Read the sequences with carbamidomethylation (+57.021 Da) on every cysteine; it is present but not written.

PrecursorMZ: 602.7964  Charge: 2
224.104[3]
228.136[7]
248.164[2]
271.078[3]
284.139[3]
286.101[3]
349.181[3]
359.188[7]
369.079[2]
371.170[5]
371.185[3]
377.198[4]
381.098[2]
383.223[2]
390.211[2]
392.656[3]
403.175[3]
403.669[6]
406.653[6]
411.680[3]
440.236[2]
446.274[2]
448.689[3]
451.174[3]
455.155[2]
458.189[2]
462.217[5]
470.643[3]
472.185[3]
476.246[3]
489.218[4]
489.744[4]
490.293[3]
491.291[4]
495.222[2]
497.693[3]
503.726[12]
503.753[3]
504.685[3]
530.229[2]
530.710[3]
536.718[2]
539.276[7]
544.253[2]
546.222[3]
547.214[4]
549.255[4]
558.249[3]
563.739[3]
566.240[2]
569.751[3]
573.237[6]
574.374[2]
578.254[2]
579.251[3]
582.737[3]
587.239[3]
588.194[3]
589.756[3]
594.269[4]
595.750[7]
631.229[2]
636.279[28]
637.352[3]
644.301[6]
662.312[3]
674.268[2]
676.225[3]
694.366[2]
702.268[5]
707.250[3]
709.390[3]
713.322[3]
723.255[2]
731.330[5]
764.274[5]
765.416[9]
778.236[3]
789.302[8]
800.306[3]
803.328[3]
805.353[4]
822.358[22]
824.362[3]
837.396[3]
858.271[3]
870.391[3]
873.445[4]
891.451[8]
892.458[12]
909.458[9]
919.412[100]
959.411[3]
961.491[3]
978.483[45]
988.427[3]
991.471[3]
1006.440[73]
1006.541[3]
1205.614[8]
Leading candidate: VVSPWSSEDAK (confidence 99%)
Mass error: +0.9 ppm; Matched intensity: 44%; Source protein: Pyruvate dehydrogenase E1 component subunit beta, mitochondrial (PDHB, P11966); Residues: 174-184; Species: Bos taurus
Assignments: 284.139 [int PW]; 371.170 [int SPW]; 383.223 [b4]; 403.175 [y7-NH3^2]; 411.680 [y7^2]; 462.217 [y4]; 503.726 [y9^2]; 544.253 [y10-H2O^2]; 549.255 [y5]; 587.239 [int PWSSE]; 636.279 [y6]; 702.268 [int PWSSED]; 822.358 [y7]; 919.412 [y8]; 988.427 [y9-H2O]; 1006.440 [y9]

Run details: The sample was sourced from Bos taurus. Proteolysis: trypsin. The experiment used timsTOF Pro as its mass spectrometer.